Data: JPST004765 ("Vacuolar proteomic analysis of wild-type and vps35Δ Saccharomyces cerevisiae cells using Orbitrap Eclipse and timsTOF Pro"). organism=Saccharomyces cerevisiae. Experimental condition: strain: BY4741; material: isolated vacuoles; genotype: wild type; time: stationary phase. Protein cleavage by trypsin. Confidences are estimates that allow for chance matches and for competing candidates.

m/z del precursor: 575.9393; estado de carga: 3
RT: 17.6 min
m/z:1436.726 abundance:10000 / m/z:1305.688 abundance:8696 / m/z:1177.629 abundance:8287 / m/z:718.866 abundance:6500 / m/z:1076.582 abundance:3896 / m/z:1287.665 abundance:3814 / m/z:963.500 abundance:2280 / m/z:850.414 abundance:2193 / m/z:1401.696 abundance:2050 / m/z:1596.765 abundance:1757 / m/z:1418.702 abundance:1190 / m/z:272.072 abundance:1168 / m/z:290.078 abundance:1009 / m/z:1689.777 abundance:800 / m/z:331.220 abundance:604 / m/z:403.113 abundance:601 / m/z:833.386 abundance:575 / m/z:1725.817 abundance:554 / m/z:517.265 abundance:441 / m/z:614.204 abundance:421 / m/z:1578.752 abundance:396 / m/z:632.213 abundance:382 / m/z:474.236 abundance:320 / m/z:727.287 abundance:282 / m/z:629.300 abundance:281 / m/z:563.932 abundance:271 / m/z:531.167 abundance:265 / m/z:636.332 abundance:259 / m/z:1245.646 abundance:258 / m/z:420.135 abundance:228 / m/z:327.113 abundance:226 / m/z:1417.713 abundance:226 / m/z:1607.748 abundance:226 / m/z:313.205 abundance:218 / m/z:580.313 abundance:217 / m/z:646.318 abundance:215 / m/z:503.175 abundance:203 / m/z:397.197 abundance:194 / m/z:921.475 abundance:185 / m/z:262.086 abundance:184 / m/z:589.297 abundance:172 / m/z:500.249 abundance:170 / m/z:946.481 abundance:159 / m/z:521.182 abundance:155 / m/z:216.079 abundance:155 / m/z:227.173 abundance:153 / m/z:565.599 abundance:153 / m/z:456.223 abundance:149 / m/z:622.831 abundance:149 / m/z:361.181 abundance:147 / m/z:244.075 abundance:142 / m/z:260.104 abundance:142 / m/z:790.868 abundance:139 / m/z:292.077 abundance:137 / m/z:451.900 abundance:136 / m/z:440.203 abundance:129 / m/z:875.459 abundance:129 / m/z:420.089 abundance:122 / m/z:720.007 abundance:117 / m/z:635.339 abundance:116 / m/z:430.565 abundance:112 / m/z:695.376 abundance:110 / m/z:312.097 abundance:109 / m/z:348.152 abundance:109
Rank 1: EC(+57.02)MQTLLGFEADRR
ID confidence: almost certain, 99%
Mods: carbamidomethylation on C2 | Error: -0.8 ppm | Explained intensity: 86% | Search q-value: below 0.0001 | Stretches of unproven order: E10-D12
Fragment ions: 227.173: internal LL | 260.104: internal MQ | 262.086: a2 | 272.072: b2-H2O | 290.078: b2 | 292.077: internal C(+57.02)M | 331.220: y2 | 348.152: internal FEA | 397.197: y6++ | 403.113: b3-H2O | 420.135: internal C(+57.02)MQ | 474.236: internal MQTL | 521.182: internal C(+57.02)MQT | 531.167: b4-H2O | 580.313: y10-H2O++ | 629.300: y5-NH3 | 632.213: b5-H2O | 646.318: y5 | 718.866: y12++ | 833.386: y7-NH3 | 850.414: y7 | 946.481: y8-NH3 | 963.500: y8 | 1076.582: y9 | 1177.629: y10 | 1287.665: y11-H2O | 1305.688: y11 | 1418.702: y12-H2O | 1436.726: y12 | 1578.752: y13-H2O | 1596.765: y13